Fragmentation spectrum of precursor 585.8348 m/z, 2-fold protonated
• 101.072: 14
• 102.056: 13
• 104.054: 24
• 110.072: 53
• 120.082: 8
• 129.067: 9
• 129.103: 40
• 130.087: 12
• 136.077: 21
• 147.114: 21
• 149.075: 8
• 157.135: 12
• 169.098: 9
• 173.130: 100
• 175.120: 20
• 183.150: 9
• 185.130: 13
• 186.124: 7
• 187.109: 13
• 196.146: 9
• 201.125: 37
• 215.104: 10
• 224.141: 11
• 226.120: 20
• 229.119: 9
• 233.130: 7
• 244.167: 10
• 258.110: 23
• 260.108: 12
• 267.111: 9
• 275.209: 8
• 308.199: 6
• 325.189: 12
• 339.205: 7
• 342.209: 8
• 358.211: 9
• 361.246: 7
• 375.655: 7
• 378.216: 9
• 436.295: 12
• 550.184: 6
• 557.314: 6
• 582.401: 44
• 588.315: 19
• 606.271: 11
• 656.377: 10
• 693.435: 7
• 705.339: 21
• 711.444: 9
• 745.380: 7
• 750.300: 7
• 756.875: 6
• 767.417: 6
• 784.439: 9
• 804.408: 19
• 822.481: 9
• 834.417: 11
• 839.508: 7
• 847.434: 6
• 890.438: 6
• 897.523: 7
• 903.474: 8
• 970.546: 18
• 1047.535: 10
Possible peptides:
1. SIMQEPPIKK (99%)
PTMs: none; Precursor mass error: +6.2 ppm; Matched intensity: 42%; Neutral mass: 1169.655 Da; Cleavage: one end was not made by the enzyme; Residues whose order the peaks leave open: S1-I2, P6-I8
Ion assignments:
| m/z | ion |
|---|---|
| 101.072 | imm(Q) |
| 102.056 | imm(E) |
| 104.054 | imm(M) |
| 129.103 | y1-H2O |
| 130.087 | y1-NH3 |
| 147.114 | y1 |
| 173.130 | a2 |
| 201.125 | b2 |
| 275.209 | y2 |
| 308.199 | internal PPI |
| 436.295 | internal PPIK |
| 582.401 | y5 |
| 693.435 | y6-H2O |
| 711.444 | y6 |
| 822.481 | y7-NH3 |
| 839.508 | y7 |
| 970.546 | y8 |

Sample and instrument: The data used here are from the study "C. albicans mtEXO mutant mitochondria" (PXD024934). The sample analysed here came from Candida albicans. The sample: material: isolated mitochondria; extract: FASP trypsin digest. Proteolysis: trypsin. The fragmentation method was HCD, and the measurements were made on LTQ Orbitrap Elite.